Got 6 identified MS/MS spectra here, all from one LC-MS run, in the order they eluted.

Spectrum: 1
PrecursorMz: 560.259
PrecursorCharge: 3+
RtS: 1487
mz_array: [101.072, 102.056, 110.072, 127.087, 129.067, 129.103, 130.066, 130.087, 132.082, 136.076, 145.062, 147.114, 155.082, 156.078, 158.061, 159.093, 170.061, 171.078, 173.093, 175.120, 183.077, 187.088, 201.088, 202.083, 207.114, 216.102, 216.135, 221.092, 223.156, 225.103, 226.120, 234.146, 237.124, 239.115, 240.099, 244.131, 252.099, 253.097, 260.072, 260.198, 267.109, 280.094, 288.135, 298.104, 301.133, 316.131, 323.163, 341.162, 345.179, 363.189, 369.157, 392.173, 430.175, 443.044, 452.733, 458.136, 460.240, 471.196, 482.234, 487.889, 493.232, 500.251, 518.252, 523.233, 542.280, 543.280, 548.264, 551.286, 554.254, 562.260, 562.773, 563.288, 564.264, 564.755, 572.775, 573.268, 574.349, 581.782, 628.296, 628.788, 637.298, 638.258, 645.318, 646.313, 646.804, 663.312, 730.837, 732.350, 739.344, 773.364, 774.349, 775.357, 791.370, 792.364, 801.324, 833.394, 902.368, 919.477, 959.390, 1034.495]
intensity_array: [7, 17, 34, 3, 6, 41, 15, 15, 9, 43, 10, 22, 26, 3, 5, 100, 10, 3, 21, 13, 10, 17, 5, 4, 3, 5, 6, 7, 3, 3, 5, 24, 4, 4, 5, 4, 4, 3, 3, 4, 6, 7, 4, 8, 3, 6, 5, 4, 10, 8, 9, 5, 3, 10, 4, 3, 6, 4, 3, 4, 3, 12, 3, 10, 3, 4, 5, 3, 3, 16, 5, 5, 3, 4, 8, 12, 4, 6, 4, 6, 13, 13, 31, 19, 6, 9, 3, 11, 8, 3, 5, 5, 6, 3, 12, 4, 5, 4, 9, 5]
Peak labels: {"imm(Q)": 101.072, "a1+": 102.056, "imm(H)": 110.072, "y1-H2O+": 129.103, "y1-NH3+": 130.087, "imm(Y)": 136.076, "y1+": 147.114, "imm(W)": 159.093, "a2+": 173.093, "b2-H2O+": 183.077, "b2+": 201.088, "y2-H2O+": 216.135, "y2+": 234.146, "internal-HE-CO": 239.115, "internal-DK": 244.131, "internal-HE": 267.109, "internal-WE-CO": 288.135, "internal-YH": 301.133, "internal-WE": 316.131, "y3-H2O+": 345.179, "y3+": 363.189, "b3-H2O+": 369.157, "internal-YHE": 430.175, "y7++": 460.240, "y4-H2O+": 482.234, "y11+++": 493.232, "y4+": 500.251, "prec-NH3+++": 554.254, "y9-H2O++": 572.775, "y9-NH3++": 573.268, "y9++": 581.782, "y10-H2O++": 637.298, "y5+": 663.312, "y11-NH3++": 730.837, "y11++": 739.344, "y6-H2O+": 773.364, "y6-NH3+": 774.349, "y6-NH3+ 13C": 775.357, "y6+": 791.370, "y7+": 919.477, "y8+": 1034.495}
Likeliest peptide: EAWEQDKQYHESK isolated at M+1, probability 0.99
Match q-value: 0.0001

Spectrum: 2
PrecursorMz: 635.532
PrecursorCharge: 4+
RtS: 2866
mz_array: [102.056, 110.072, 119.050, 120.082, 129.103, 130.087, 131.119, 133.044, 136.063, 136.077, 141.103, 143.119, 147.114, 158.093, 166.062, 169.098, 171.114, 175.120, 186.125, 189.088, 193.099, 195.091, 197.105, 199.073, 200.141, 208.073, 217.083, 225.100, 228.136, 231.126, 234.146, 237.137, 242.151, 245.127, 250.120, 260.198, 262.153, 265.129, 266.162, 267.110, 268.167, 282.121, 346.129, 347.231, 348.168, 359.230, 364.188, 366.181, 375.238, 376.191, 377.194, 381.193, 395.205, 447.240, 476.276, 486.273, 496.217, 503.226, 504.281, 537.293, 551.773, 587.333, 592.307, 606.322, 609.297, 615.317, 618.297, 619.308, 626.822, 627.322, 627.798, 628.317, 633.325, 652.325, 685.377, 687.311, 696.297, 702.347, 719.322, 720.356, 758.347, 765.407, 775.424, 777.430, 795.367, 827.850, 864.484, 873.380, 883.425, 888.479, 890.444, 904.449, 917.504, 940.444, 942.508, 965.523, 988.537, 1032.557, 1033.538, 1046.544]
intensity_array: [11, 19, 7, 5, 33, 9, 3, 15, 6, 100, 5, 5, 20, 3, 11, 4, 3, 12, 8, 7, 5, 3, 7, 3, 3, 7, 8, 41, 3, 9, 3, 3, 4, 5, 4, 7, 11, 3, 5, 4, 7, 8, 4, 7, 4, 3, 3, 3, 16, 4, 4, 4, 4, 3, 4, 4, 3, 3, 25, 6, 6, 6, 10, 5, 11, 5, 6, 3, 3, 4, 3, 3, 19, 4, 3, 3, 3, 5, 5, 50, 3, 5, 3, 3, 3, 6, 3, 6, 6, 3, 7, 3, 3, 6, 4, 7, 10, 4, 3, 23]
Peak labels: {"imm(E)": 102.056, "imm(H)": 110.072, "imm(C(cam))": 133.044, "imm(Y)": 136.077, "y1-NH3+": 158.093, "y1+": 175.120, "internal-SE-CO": 189.088, "internal-SE-H2O": 199.073, "internal-SE": 217.083, "y2-NH3+": 245.127, "y2+": 262.153, "b2+": 266.162, "internal-HE": 267.110, "internal-SEE": 346.129, "y3+": 375.238, "b3-H2O+": 377.194, "b3+": 395.205, "y4-H2O+": 486.273, "y4+": 504.281, "y5-H2O+": 615.317, "b10++": 618.297, "y5+": 633.325, "b5+": 687.311, "y6-H2O+": 702.347, "b12++": 719.322, "y6+": 720.356, "b6+": 758.347, "b14++": 827.850, "b7+": 873.380, "y7+": 883.425, "y8+": 940.444}
Likeliest peptide: KHEYEADKYASDC(+57.02)GYSEELSR isolated at M+2, probability 0.99
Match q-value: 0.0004

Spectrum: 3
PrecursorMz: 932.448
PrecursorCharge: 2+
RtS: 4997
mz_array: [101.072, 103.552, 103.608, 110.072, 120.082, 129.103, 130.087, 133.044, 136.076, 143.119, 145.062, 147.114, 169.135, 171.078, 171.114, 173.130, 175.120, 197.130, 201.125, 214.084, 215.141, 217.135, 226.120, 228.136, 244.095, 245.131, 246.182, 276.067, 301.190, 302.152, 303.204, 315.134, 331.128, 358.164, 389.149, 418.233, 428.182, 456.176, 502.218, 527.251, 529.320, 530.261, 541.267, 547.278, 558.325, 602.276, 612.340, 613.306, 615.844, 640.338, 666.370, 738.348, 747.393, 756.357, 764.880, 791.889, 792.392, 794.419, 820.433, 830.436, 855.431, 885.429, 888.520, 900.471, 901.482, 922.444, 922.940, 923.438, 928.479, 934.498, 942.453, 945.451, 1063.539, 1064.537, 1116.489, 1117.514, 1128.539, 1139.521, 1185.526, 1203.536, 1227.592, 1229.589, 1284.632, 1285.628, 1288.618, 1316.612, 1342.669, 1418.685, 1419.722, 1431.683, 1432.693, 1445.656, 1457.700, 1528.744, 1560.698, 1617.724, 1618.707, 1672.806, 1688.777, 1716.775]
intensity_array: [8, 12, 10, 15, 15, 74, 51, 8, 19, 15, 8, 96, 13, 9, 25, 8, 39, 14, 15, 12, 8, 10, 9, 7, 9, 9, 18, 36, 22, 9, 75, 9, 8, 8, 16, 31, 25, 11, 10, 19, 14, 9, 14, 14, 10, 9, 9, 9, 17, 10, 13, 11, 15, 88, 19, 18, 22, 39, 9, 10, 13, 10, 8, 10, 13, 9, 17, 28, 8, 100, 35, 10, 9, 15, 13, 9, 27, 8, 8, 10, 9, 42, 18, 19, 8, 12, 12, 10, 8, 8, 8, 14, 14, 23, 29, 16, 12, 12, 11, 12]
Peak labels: {"y1-H2O+": 129.103, "y1-NH3+": 130.087, "a1+": 133.044, "y1+": 147.114, "y2+": 246.182, "b2+": 276.067, "y3+": 303.204, "internal-DLE": 358.164, "b3+": 389.149, "y4+": 418.233, "b8++": 502.218, "y5+": 547.278, "y10++": 558.325, "b10++": 602.276, "y11++": 615.844, "y7+": 747.393, "y14++": 794.419, "prec-H2O++": 922.940, "prec-NH3++": 923.438, "b9+": 1116.489, "b10-H2O+": 1185.526, "b10+": 1203.536, "b11+": 1316.612, "b12+": 1445.656, "y13-NH3+": 1457.700, "b13+": 1560.698, "b14+": 1617.724, "b15+": 1716.775}
Likeliest peptide: C(+57.02)DLEDDRVLSIEDGVK isolated at M+1, probability 0.99
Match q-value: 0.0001

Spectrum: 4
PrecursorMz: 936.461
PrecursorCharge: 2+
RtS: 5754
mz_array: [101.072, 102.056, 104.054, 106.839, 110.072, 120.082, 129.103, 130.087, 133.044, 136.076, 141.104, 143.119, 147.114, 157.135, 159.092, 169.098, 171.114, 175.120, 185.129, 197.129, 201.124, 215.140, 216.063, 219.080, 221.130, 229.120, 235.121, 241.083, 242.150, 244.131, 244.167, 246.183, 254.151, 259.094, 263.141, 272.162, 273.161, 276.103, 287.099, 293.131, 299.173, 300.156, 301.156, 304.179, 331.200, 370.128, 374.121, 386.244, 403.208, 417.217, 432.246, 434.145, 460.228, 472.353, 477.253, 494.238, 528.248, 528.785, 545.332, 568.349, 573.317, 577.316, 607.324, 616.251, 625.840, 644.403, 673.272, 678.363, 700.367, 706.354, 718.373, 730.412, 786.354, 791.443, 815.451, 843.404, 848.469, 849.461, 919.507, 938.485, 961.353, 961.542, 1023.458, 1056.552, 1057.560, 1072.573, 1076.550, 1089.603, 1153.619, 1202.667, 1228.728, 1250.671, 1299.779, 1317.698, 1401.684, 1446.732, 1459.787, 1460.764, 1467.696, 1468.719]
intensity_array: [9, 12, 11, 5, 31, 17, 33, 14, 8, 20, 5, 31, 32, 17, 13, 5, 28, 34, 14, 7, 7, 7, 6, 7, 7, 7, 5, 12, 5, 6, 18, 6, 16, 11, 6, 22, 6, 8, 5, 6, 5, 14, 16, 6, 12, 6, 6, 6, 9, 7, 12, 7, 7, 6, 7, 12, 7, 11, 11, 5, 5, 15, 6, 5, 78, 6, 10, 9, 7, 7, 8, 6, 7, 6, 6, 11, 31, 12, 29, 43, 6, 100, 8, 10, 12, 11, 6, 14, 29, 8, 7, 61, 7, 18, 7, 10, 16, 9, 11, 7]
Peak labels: {"imm(M)": 104.054, "imm(H)": 110.072, "imm(F)": 120.082, "imm(C(cam))": 133.044, "a2+": 157.135, "y1+": 175.120, "b2+": 185.129, "internal-AGL": 242.150, "a3+": 244.167, "b3-H2O+": 254.151, "b3+": 272.162, "internal-SMG": 276.103, "b4+": 403.208, "b5+": 460.228, "y4+": 494.238, "y10++": 528.785, "internal-PPHAGL": 573.317, "y11++": 577.316, "y5+": 607.324, "y12++": 625.840, "y6+": 678.363, "y7+": 791.443, "y16++": 843.404, "y8+": 848.469, "y9+": 919.507, "y11+": 1153.619, "y12+": 1250.671}
Likeliest peptide: ALSMGC(+57.02)PPHAGLALGFDR isolated at M+2, probability 0.99
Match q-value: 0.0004

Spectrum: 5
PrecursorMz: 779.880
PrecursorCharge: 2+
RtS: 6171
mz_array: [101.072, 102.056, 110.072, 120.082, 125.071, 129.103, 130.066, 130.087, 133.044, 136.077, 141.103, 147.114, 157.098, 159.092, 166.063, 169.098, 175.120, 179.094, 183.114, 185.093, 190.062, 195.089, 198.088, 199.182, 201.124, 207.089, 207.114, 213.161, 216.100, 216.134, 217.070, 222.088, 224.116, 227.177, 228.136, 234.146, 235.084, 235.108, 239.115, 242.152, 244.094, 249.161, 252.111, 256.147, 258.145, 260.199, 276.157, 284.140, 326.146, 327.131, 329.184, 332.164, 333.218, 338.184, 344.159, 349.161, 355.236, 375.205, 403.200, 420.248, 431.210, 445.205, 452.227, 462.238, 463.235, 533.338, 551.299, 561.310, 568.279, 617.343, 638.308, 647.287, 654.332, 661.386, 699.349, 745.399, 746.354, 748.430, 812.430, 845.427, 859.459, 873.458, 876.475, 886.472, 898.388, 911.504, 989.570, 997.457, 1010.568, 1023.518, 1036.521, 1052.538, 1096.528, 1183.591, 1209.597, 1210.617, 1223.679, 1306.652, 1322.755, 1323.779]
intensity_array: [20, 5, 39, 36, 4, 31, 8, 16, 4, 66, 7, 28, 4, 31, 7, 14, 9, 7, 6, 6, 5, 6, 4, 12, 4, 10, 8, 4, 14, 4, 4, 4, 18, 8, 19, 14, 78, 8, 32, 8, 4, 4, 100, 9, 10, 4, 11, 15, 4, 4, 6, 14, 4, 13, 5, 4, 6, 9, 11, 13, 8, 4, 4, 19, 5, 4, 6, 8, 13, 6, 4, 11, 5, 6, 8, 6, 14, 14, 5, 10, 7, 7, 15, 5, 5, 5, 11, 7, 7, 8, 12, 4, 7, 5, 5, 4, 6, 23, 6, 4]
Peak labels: {"imm(E)": 102.056, "imm(H)": 110.072, "imm(F)": 120.082, "y1-H2O+": 129.103, "y1-NH3+": 130.087, "y1+": 147.114, "imm(W)": 159.092, "a2+": 224.116, "b2-NH3+": 235.084, "b2+": 252.111, "y2-H2O+": 258.145, "y2+": 276.157, "b3+": 349.161, "internal-PWF": 431.210, "y3+": 462.238, "y4+": 561.310, "internal-PWFSE": 647.287, "internal-PWFSEV": 746.354, "b7+": 898.388, "b8+": 997.457, "y8+": 1023.518, "b9+": 1096.528, "y9+": 1209.597, "y10+": 1306.652}
Likeliest peptide: NHPWFSEVVWEK isolated at M+1, probability 0.99
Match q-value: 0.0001

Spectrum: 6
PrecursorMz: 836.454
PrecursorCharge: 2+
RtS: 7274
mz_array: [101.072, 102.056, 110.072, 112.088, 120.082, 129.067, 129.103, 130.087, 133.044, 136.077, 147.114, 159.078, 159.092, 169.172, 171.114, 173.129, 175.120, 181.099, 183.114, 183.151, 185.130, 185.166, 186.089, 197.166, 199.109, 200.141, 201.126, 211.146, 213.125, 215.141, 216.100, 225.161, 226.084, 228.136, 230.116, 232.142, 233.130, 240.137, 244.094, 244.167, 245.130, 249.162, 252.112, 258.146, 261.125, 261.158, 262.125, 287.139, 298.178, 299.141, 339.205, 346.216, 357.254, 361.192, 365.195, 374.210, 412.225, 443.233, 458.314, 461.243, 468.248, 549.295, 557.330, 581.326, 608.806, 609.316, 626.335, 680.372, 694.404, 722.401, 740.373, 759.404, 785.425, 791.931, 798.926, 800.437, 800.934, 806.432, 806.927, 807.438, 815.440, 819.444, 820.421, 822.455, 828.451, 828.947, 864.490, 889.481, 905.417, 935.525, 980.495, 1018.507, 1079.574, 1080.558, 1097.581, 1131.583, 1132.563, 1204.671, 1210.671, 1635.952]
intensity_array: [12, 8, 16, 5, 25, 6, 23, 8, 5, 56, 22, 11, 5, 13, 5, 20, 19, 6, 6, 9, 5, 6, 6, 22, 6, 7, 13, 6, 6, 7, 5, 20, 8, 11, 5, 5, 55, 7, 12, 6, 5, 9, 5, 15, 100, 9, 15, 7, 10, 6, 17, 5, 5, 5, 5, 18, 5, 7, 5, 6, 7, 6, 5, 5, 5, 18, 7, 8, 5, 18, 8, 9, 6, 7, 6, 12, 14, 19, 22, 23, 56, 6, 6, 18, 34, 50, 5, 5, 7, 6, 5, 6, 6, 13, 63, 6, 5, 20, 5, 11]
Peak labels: {"imm(H)": 110.072, "imm(F)": 120.082, "y1-H2O+": 129.103, "y1-NH3+": 130.087, "imm(Y)": 136.077, "y1+": 147.114, "a2+": 173.129, "b2-H2O+": 183.114, "b2+": 201.126, "y2+": 261.158, "b3+": 298.178, "internal-INH": 365.195, "internal-LPY": 374.210, "b4-H2O+": 443.233, "b4+": 461.243, "y9++": 549.295, "internal-PFINH": 609.316, "y5+": 626.335, "internal-PFINHL": 722.401, "y6+": 740.373, "b7-H2O+": 800.437, "y9-H2O+": 1079.574, "y9-NH3+": 1080.558, "y9+": 1097.581, "y10+": 1210.671}
Likeliest peptide: SLPYIPFINHLDNK isolated at M+1, probability 0.99
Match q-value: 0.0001

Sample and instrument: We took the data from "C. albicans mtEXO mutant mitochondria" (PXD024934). Sample origin: Candida albicans. Conditions of this sample: material: isolated mitochondria; extract: FASP trypsin digest. Proteins were proteolysed with trypsin. Tandem mass spectra were obtained on LTQ Orbitrap Elite by means of HCD fragmentation.